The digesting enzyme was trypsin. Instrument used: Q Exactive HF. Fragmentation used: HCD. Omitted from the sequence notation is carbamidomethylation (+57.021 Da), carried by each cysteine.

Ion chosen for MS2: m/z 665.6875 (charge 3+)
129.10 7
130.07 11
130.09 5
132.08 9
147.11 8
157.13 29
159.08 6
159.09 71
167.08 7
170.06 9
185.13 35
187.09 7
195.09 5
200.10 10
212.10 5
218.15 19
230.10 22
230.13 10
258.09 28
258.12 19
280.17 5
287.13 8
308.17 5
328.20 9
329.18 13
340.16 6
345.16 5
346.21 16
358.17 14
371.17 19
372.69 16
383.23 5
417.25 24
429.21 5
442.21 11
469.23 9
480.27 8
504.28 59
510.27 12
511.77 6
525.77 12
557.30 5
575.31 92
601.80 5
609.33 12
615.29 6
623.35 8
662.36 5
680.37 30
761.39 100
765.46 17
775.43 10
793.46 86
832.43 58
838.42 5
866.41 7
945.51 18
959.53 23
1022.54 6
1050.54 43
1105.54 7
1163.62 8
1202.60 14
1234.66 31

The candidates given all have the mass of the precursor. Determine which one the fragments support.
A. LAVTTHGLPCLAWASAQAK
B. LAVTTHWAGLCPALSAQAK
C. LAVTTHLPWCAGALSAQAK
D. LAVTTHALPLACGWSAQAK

Answer: A
Per candidate, the matched b and y ions number 20 for A, 7 for B, 7 for C and 7 for D.

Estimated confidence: 99%
Assigned peaks: 129.10 y1-H2O | 130.09 y1-NH3 | 147.11 y1 | 157.13 a2 | 159.08 int. AS | 159.09 imm(W) | 185.13 b2 | 195.09 int. HG | 200.10 int. AQ | 218.15 y2 | 230.10 int. PC-CO | 230.13 int. AW-CO | 258.09 int. PC | 258.12 int. AW | 287.13 int. SAQ | 308.17 int. HGL | 328.20 y3-H2O | 329.18 y3-NH3 | 340.16 int. TTH | 345.16 int. CLA | 346.21 y3 | 358.17 int. ASAQ | 371.17 int. LPC | 372.69 y7-NH3²⁺ | 417.25 y4 | 504.28 y5 | 525.77 b10²⁺ | 557.30 y6-H2O | 575.31 y6 | 601.80 y11²⁺ | 623.35 b6 | 662.36 b7-H2O | 680.37 b7 | 761.39 y7 | 765.46 a8 | 793.46 b8 | 832.43 y8 | 945.51 y9 | 1022.54 a10 | 1050.54 b10 | 1105.54 y10 | 1163.62 b11 | 1202.60 y11 | 1234.66 b12